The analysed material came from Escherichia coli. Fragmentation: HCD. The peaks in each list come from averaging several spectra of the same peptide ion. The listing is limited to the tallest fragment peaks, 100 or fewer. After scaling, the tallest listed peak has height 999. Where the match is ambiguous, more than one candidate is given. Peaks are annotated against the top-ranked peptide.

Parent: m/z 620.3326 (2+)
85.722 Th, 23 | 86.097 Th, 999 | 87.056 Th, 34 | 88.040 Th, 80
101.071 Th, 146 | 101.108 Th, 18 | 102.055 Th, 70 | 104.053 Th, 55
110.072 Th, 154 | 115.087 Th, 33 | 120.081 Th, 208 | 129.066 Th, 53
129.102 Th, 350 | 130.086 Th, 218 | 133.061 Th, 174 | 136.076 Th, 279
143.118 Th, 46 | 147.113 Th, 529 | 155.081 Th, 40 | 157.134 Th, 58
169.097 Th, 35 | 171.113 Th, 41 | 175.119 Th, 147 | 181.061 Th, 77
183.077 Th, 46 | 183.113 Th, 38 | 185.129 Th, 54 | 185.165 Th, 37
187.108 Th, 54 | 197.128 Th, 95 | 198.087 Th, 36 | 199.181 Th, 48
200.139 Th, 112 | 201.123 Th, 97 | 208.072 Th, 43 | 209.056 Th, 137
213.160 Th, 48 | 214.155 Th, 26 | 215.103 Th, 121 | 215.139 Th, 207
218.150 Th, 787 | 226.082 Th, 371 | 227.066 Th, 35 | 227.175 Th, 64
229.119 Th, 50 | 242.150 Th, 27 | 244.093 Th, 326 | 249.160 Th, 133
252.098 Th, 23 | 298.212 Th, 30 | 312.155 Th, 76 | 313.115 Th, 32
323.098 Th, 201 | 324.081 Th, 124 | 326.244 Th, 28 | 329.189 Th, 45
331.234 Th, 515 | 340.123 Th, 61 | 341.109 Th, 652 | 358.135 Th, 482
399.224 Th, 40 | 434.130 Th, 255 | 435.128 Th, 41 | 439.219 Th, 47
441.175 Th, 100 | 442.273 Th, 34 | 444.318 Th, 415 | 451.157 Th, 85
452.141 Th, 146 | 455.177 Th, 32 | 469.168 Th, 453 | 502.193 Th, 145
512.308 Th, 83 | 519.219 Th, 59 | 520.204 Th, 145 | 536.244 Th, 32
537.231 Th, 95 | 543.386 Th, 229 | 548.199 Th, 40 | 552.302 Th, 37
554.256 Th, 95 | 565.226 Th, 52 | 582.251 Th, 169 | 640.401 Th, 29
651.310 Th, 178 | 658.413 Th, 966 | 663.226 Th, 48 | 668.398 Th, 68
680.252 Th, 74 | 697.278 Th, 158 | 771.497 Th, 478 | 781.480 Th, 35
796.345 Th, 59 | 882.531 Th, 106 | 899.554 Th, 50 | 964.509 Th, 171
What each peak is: immonium L/I 86.097, immonium N 87.056, immonium D 88.040, immonium Q 101.071, immonium K 101.108, y1-H2O 129.102, y1-NH3 130.086, y1 147.113, int LA-CO 157.134, int LA 185.129, int VL-CO 185.165, int DV-CO 187.108, a2 198.087, int LL-CO 199.181, y2-H2O 200.139, y2-NH3 201.123, b2-H2O 208.072, b2-NH3 209.056, int VL 213.160, int QI-CO 214.155, int DV 215.103, y2 218.150, b2 226.082, int LL 227.175, int ID 229.119, int QI 242.150, int DQ 244.093, int LLA 298.212, a3 313.115, b3-H2O 323.098, b3-NH3 324.081, int VLL 326.244, y3 331.234, b3 341.109, int NDQ 358.135, a4 441.175, y4 444.318, b4-H2O 451.157, b4-NH3 452.141, b4 469.168, y5 543.386, a5 554.256, b5-NH3 565.226, b5 582.251, y6-H2O 640.401, y6 658.413, b6-NH3 680.252, b6 697.278, y7 771.497, b7 796.345, y8-NH3 882.531, y8 899.554
Candidate: Q(-17.03)NDQIDVLLAK
Estimated confidence: near certain, 99%
PTMs: cyclisation to pyroglutamate on Q1
Molecular formula: C54H90N14O19
Calculated monoisotopic mass: 1238.6507 Da
Matched intensity: 74%
Protein: D-galactose/methyl-galactoside binding periplasmic protein MglB (mglB, P0AEE5)
Position in protein: 71-81
Species: Escherichia coli